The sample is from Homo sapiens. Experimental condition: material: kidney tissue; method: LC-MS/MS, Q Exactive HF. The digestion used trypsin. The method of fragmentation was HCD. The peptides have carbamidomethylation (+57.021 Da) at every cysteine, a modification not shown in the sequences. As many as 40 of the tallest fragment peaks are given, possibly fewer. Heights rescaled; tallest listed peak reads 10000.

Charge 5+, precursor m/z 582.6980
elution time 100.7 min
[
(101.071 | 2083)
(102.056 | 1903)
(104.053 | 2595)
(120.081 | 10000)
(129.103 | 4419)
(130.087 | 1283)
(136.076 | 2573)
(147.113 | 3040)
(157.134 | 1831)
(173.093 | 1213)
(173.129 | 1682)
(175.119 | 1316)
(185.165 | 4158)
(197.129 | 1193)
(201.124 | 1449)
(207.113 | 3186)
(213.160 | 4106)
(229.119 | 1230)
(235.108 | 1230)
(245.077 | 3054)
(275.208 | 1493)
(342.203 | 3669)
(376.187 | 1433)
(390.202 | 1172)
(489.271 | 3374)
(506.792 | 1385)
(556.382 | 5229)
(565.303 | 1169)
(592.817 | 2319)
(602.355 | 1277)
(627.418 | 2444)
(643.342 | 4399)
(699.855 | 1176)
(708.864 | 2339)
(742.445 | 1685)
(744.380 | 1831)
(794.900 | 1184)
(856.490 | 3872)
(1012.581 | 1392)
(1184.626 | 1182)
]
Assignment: IVEFLQSFDEITAMTGDGVNDAPALKK
ID confidence: 99%
Could also be: none in contention
Calculated monoisotopic mass: 2908.4528 Da; Mass error: +0.3 ppm; Explained intensity: 90%; Observed mass: 2908.454 Da
Peak identities: 101.071 -> imm. Q; 102.056 -> imm. E; 104.053 -> imm. M; 120.081 -> imm. F; 129.103 -> y1-18; 130.087 -> y1-17; 147.113 -> y1; 173.093 -> int. TA; 185.165 -> a2; 201.124 -> int. VE-28; 207.113 -> int. SF-28; 213.160 -> b2; 229.119 -> int. VE; 235.108 -> int. SF; 245.077 -> int. DE; 275.208 -> y2; 342.203 -> b3; 376.187 -> int. VEF; 390.202 -> int. EFL; 489.271 -> b4; 506.792 -> y10^2+; 556.382 -> y5; 592.817 -> y12^2+; 602.355 -> b5; 627.418 -> y6; 643.342 -> y13^2+; 699.855 -> y14-18^2+; 708.864 -> y14^2+; 742.445 -> y7; 744.380 -> y15^2+; 794.900 -> y16^2+; 856.490 -> y8; 1012.581 -> y10; 1184.626 -> y12